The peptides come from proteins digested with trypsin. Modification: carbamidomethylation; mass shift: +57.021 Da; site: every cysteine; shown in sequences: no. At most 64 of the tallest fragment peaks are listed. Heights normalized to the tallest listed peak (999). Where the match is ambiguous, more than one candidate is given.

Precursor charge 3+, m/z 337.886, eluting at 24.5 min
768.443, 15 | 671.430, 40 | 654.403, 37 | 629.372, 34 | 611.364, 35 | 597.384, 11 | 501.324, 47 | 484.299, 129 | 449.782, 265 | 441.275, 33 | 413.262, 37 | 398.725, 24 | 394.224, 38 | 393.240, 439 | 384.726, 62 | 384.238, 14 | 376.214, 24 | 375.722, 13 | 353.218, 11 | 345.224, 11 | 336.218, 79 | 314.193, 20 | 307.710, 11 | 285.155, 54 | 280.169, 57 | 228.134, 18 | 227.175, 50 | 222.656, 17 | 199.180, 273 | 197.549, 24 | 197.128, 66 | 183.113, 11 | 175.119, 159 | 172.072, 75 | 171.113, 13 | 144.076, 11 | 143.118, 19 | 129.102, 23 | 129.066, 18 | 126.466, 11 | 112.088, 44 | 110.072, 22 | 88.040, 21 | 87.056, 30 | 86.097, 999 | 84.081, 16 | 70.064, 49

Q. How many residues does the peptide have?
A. The peptide has 9 residues.

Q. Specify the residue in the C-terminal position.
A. Arginine (R).

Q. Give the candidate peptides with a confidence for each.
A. LLNGLAVRR, probability 0.99

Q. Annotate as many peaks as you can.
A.
- 86.097: immonium L/I
- 87.056: immonium N
- 112.088: immonium R-NH3
- 143.118: int. GL-CO
- 144.076: int. NG-CO
- 171.113: int. GL
- 172.072: int. NG
- 175.119: y1
- 199.180: a2
- 227.175: b2
- 228.134: int. LN
- 285.155: int. LNG
- 307.710: y5 2+
- 314.193: y2-NH3
- 336.218: y6 2+
- 384.726: y7-NH3 2+
- 393.240: y7 2+
- 413.262: y3-NH3
- 449.782: y8 2+
- 484.299: y4-NH3
- 501.324: y4
- 597.384: y5-NH3
- 654.403: y6-NH3
- 671.430: y6
- 768.443: y7-NH3

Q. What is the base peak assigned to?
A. The ion immonium L/I accounts for m/z 86.097: the immonium ion of leucine or isoleucine.

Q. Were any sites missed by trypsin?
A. Cleavage did not occur after R8; the total is 1.